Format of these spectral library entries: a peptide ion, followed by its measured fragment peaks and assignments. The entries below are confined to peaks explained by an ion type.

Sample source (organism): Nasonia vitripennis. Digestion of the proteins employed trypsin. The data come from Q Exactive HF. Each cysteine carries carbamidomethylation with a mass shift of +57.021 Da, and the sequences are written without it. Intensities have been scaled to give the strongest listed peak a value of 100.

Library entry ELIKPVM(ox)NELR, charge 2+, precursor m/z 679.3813
- 102.055 | 14.7 a1
- 175.118 | 23.9 y1
- 197.128 | 4.5 int(PV)
- 215.139 | 21.3 a2
- 225.123 | 7.3 b2-H2O
- 242.186 | 24.3 int(IK)
- 243.133 | 62.2 b2
- 288.202 | 14.8 y2
- 356.217 | 10.1 b3
- 437.726 | 6.9 y7^2+
- 501.772 | 32.4 y8^2+
- 558.315 | 6.5 y9^2+
- 647.379 | 30.2 p-CH4SO^2+
- 670.370 | 32.4 p-H2O^2+
- 810.445 | 64.5 b7-NH3
- 874.443 | 100.0 y7
- 938.541 | 8.9 y8-CH4SO
- 1002.538 | 19.9 y8
- 1115.624 | 5.1 y9
Confidence in the match: 0.99

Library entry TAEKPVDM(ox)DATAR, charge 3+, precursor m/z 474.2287
- 102.055 | 16.0 immonium E
- 145.097 | 100.0 a2
- 173.092 | 44.7 b2
- 175.119 | 18.5 y1
- 347.203 | 26.2 y3
- 418.240 | 30.5 y4
- 464.230 | 16.9 y9-CH4SO^2+
- 496.229 | 50.5 y9^2+
- 533.267 | 27.5 y5
- 560.271 | 21.9 y10^2+
- 616.300 | 15.0 y6-CH4SO
- 795.327 | 7.6 y7
- 927.451 | 35.0 y9-CH4SO
- 991.456 | 45.9 y9
Confidence in the match: 0.99

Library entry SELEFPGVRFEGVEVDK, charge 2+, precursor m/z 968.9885
- 147.113 | 43.7 y1
- 217.081 | 49.7 b2
- 243.133 | 25.9 int(EL)
- 262.139 | 74.8 y2
- 330.165 | 38.3 b3
- 361.207 | 29.3 y3
- 390.199 | 11.2 int(LEF)
- 431.213 | 11.8 a4
- 441.197 | 13.0 b4-H2O
- 459.206 | 57.5 b4
- 490.250 | 24.8 y4
- 578.283 | 11.9 a5
- 606.277 | 15.6 b5
- 646.340 | 19.3 y6
- 666.351 | 35.7 y12^2+
- 739.884 | 40.9 y13^2+
- 860.944 | 29.9 y15^2+
- 959.978 | 16.7 p-H2O^2+
- 1234.648 | 11.9 y11
- 1291.625 | 19.1 b11
- 1314.672 | 11.3 y12-NH3
- 1315.670 | 11.7 y12-NH3 isotope
- 1331.695 | 100.0 y12
- 1447.722 | 19.1 b13
- 1478.750 | 21.6 y13
- 1576.763 | 43.9 b14
- 1675.823 | 26.1 b15
- 1790.876 | 29.3 b16
Confidence in the match: 0.99